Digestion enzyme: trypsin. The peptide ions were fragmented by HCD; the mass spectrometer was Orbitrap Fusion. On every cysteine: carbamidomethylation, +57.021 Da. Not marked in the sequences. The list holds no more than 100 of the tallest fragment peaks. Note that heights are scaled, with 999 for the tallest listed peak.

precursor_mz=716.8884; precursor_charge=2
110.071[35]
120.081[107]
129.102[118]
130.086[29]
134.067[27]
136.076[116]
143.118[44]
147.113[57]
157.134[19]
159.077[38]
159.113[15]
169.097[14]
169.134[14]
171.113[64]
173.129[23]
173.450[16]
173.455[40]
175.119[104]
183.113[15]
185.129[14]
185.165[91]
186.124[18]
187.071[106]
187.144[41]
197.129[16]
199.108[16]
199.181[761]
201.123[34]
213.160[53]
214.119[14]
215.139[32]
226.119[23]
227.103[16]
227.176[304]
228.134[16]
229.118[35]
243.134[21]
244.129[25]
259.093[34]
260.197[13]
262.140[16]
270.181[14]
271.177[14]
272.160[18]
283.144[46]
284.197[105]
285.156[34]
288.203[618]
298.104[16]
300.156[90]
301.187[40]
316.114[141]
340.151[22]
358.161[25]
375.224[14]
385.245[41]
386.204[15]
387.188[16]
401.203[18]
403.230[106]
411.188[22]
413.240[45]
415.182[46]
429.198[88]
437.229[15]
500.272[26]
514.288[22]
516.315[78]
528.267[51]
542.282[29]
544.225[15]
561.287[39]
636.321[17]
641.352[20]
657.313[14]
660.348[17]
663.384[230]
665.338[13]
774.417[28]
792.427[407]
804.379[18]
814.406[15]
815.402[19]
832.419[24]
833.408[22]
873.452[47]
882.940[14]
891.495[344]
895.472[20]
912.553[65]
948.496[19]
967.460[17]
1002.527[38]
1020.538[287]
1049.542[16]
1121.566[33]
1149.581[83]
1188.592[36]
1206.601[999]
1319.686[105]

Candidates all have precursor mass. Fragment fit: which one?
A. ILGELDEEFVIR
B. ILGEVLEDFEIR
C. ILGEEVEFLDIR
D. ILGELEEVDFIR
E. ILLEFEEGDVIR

C

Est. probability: 99%
Marked peaks: {"120.081": "imm F", "143.118": "LG-CO internal", "159.077": "GE-CO internal", "171.113": "LG internal", "175.119": "y1", "187.071": "GE internal", "199.181": "a2", "201.123": "EV-CO internal", "227.176": "b2", "229.118": "EV internal", "259.093": "EE internal", "271.177": "y2-NH3", "284.197": "b3", "288.203": "y2", "298.104": "GEE-H2O internal", "300.156": "LGE internal", "316.114": "GEE internal", "340.151": "EEV-H2O internal", "358.161": "EEV internal", "385.245": "a4", "386.204": "y3-NH3", "403.230": "y3", "413.240": "b4", "415.182": "GEEV internal", "429.198": "LGEE internal", "514.288": "a5", "516.315": "y4", "542.282": "b5", "641.352": "b6", "660.348": "y11²⁺", "663.384": "y5", "774.417": "y6-H2O", "792.427": "y6", "891.495": "y7", "1002.527": "y8-H2O", "1020.538": "y8", "1149.581": "y9", "1188.592": "y10-H2O", "1206.601": "y10", "1319.686": "y11"}